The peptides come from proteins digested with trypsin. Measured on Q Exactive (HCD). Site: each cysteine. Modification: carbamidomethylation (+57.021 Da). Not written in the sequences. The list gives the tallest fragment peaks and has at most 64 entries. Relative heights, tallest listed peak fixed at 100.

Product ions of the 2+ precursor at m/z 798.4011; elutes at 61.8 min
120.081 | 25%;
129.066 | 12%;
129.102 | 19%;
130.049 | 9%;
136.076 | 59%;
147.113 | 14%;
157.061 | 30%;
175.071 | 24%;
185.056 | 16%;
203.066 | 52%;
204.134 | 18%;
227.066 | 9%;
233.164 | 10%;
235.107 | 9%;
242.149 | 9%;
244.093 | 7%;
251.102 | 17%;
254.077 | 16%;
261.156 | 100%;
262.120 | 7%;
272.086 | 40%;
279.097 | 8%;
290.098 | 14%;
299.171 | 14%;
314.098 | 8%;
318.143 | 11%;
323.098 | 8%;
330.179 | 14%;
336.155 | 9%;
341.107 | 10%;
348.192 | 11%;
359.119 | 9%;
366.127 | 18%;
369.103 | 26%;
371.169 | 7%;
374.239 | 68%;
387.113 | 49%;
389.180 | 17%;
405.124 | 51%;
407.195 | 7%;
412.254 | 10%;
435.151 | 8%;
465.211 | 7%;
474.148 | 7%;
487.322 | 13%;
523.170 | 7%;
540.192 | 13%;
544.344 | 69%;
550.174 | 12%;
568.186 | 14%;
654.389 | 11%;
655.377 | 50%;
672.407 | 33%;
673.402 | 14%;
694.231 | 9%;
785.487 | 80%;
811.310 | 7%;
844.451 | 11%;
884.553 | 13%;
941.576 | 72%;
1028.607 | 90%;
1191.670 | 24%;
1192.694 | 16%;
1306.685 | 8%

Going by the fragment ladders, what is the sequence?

The 2+ precursor at m/z 798.4011 corresponds to a neutral mass of 1594.788 Da.

Reading from the C-terminal end, the y series starts at water plus a proton (19.018):
y1 147.113: +128.095 = K
y2 204.134: +57.021 = G
y3 261.156: +57.022 = G
y4 374.239: +113.083 = L/I
y5 487.322: +113.083 = L/I
y6 544.344: +57.022 = G
y7 672.407: +128.063 = Q
y8 785.487: +113.080 = L/I
y9 884.553: +99.066 = V
y10 941.576: +57.023 = G
y11 1028.607: +87.031 = S
y12 1191.670: +163.063 = Y
Gap between the last y ion and the whole peptide (MH+): 404.12 = an unread stretch

b series | from N-terminus | start H+ (1.007):
b2 203.066: +202.059 = tentatively A + M, or D + S, order unknown
b3 290.098: +87.032 = S
b4 405.124: +115.026 = D
b5 568.186: +163.062 = Y
b 811.310: +243.124 = tentatively D + K, or R + S, order unknown

Sequence with mass gaps: (202.059 Da)SDYSGVLQGLLGGK. Leu and Ile weigh the same, so both are written L.

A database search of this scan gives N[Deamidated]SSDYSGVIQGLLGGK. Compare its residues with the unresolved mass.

202.059: N[Deamidated]S, 202.059 by calculation
The peptide's calculated mass is 1594.784 Da.

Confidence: firm, 99%
Assigned peaks:
y1: 147.113
y2: 204.134
y3: 261.156
y4: 374.239
y5: 487.322
y6: 544.344
y7: 672.407
y8: 785.487
y9: 884.553
y10: 941.576
y11: 1028.607
y12: 1191.670
b2: 203.066
b3: 290.098
b4: 405.124
b5: 568.186
b8: 811.310
y1-H2O: 129.102
y7-NH3: 655.377
b2-H2O: 185.056
b3-H2O: 272.086
b4-H2O: 387.113
b5-H2O: 550.174
b7-H2O: 694.231
a2: 175.071
a5: 540.192
int(IQ): 242.149
int(YS): 251.102
int(DY): 279.097
int(IQG): 299.171
int(SDY): 366.127
int(IQGL): 412.254
Imm-Y: 136.076